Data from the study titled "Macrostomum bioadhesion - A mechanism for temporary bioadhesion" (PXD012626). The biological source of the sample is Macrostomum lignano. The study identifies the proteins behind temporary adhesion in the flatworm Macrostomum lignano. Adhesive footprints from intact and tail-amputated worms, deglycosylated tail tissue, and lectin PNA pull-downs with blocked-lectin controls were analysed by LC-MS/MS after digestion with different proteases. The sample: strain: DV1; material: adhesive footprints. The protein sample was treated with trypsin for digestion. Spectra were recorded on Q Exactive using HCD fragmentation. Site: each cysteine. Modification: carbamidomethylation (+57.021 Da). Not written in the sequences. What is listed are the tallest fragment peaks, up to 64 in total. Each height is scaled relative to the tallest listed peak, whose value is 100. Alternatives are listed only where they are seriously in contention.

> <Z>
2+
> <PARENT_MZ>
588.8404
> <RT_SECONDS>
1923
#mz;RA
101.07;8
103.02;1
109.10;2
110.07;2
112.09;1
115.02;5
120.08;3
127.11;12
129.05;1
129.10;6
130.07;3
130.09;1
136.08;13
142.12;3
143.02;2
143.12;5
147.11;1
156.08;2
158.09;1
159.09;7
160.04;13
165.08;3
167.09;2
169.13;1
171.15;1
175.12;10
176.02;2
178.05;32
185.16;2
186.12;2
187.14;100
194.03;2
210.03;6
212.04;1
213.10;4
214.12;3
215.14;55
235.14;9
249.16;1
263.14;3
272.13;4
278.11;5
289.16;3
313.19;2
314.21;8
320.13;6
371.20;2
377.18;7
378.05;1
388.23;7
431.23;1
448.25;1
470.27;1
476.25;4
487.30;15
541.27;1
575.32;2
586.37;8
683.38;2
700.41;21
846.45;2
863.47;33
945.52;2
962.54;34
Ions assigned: 175.12 y1+ +R, 289.16 y2+ +N, 388.23 y3+ +V, 487.30 y4+ +V, 586.37 y5+ +V, 700.41 y6+ +N, 863.47 y7+ +Y, 962.54 y8+ +V, 215.14 b2+ +TI, 314.21 b3+ +V, 158.09 y1-NH3+, 272.13 y2-NH3+, 371.20 y3-NH3+, 470.27 y4-NH3+, 683.38 y6-NH3+, 846.45 y7-NH3+, 945.52 y8-NH3+, 187.14 a2+, 186.12 NV-CO internal, 214.12 NV internal, 235.14 VY-CO internal, 263.14 VY internal, 278.11 YN internal, 313.19 NVV internal, 377.18 VYN internal, 476.25 VYNV internal, 112.09 imm(R-NH3), 136.08 imm(Y)
Ranked matches:
  TIVYNVVVNR (confidence 99%)
Modifications: none
Theoretical neutral mass: 1175.6663 Da
Mass error: -0.0 ppm
Matched intensity: 71%
Bonds covered: 8 of 9
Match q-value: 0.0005
From protein: GON domain-containing protein (A0A1I8G1P9)